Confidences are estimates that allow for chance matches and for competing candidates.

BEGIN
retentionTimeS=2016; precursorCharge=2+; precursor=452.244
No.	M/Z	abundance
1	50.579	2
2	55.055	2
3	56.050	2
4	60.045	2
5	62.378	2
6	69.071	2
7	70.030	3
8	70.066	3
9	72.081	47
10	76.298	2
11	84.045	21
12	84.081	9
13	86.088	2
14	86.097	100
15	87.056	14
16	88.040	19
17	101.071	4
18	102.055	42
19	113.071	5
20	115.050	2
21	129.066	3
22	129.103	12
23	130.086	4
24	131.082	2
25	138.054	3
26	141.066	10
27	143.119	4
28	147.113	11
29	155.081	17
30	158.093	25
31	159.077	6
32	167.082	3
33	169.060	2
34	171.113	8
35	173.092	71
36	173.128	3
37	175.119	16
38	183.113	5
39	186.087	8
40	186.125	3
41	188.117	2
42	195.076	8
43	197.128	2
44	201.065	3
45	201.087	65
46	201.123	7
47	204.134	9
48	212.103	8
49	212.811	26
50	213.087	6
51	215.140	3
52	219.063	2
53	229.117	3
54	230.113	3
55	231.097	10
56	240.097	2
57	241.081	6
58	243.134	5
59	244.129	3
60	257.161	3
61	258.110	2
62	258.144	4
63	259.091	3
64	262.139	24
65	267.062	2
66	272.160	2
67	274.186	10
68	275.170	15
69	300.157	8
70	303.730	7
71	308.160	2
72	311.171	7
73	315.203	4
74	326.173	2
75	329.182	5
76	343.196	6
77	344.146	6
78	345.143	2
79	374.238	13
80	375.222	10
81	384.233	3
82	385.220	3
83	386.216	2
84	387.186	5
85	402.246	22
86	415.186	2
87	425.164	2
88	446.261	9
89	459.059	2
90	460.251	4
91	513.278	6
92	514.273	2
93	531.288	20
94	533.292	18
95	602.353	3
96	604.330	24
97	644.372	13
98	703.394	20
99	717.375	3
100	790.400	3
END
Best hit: AEVASAIDK
How sure: high
Close rivals: none close
Calculated mass: 902.4709 Da | Intensity explained: 61% | Bond coverage: 7 of 8 | Protein: MMPL family protein (FTRO_0061000, A0A3F3HG23) | Residues: 87-95 | Taxon: Fructobacillus tropaeoli
Assignments:
imm L/I: 86.097
a2: 173.092
b2: 201.087
imm V: 72.081
imm E: 102.055
y2: 262.139
y6: 604.330
imm E-H2O: 84.045
y7: 703.394
imm D: 88.040
y5: 533.292
y1-H2O: 129.103
y1: 147.113
y3: 375.222
AS-H2O internal: 141.066
imm K-NH3: 84.081
y4: 446.261
b3: 300.157
ASA-H2O internal: 212.103
VA internal: 171.113
EV-CO internal: 201.123
AS internal: 159.077
y7-H2O²⁺: 343.196
EVAS internal: 387.186
VASA internal: 329.182
VA-CO internal: 143.119
y1-NH3: 130.086
y5-H2O²⁺: 258.144
ASA internal: 230.113
y2-H2O: 244.129
EV internal: 229.117
a3: 272.160
AS-CO internal: 131.082
imm S: 60.045
Probable co-eluting peptide: NADDIVAGK (2+, m/z 451.73): b2 186.087, y2 204.134, y3 275.170, y4 374.238, y6 602.353, y7 717.375

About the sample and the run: Sample from Fructobacillus tropaeoli. The sample: strain: CRL 2034; material: cell-free extract; medium: MRSf; time: 24 h growth; extract: size-exclusion chromatography selenium peak fraction, trypsin digest. The protein sample was treated with trypsin for digestion. The measurements used Q Exactive HF as the mass spectrometer and HCD for fragmentation.